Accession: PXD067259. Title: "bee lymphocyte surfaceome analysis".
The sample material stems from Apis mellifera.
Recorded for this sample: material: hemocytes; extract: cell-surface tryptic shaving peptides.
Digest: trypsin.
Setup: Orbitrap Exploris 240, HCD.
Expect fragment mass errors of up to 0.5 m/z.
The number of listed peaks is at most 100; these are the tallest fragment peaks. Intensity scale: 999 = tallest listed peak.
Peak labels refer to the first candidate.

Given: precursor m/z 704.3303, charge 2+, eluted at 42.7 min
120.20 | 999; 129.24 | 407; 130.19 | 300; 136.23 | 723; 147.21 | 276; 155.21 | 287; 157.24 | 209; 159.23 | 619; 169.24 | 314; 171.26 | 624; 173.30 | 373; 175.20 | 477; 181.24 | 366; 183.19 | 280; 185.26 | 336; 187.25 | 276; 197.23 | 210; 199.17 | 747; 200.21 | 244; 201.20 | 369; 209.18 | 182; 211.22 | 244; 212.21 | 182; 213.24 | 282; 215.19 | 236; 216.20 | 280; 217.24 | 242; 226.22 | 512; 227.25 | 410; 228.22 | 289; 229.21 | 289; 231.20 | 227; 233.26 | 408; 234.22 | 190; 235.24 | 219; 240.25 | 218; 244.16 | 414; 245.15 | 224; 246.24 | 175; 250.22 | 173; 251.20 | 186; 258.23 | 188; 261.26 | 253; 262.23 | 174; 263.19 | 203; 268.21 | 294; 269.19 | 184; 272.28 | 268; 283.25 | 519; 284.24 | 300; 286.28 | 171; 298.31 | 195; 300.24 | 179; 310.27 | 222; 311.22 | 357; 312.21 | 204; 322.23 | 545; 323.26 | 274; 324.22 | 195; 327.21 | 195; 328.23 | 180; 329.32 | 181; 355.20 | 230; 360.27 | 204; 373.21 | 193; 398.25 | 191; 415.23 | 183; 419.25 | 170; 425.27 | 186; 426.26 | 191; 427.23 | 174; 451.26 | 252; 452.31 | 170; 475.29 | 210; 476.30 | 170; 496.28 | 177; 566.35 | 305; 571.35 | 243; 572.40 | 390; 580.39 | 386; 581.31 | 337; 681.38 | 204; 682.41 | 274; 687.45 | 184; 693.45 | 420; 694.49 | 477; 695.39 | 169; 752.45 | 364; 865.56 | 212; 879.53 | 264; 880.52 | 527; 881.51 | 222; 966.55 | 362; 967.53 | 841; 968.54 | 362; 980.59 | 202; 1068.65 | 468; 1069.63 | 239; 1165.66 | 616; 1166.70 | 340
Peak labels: 120.20 -> immonium F | 159.23 -> immonium W | 322.23 -> y2 | 226.22 -> b2-H2O | 175.20 -> y1 | 693.45 -> y5 | 244.16 -> b2 | 580.39 -> y4 | 966.55 -> y7 | 216.20 -> a2 | 879.53 -> y6 | 451.26 -> y3 | 157.24 -> y1-H2O | 425.27 -> b4-NH3
First choice: ENPTSWIEEFR
Confidence in the match: 99%
PTMs: none
Formula: C63H90N16O21
Theoretical neutral mass: 1406.6466 Da
Error: -0.4 ppm
Explained intensity: 19%
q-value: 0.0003
Source protein: Uncharacterized protein LOC410829 isoform X1 (LOC410829, A0A7M7MWZ2)
Residues: 685-695
Species: Apis mellifera
Observed mass: 1406.646 Da
Order not shown by the fragments: E1-N2, P3-T4